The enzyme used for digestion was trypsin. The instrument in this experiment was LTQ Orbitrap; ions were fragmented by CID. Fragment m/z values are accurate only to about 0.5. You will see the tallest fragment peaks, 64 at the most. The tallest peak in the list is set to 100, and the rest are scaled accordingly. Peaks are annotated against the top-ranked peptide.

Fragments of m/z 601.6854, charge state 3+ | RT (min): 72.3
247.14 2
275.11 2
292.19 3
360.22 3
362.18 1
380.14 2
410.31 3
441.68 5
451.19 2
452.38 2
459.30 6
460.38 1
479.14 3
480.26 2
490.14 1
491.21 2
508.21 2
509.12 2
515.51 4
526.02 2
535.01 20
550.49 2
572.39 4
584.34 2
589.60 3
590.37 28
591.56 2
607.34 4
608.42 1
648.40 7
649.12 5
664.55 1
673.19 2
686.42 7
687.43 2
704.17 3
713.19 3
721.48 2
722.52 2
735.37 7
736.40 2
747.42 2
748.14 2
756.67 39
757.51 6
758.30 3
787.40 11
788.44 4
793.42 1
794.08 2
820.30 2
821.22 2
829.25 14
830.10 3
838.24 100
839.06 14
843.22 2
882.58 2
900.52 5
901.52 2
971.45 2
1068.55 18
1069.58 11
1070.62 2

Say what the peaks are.
838.24 [y16^2], 756.67 [y15^2], 535.01 [y11^2], 1068.55 [y11], 829.25 [b16^2 or y16-H2O^2], 787.40 [y8], 1069.58 [y11 iso1], 648.40 [y13^2], 735.37 [b6], 686.42 [y7], 459.30 [y5], 900.52 [y9], 788.44 [y8 iso1], 572.39 [y6], 607.34 [b5], 360.22 [y4], 292.19 [b2], 901.52 [y9 iso1], 687.43 [y7 iso1], 971.45 [y10], 275.11 [b2-NH3], 736.40 [b6 iso1], 460.38 [y5 iso1], 608.42 [b5 iso1]

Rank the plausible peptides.
KYSEVKPALTNLVAAAK
Probability: 99%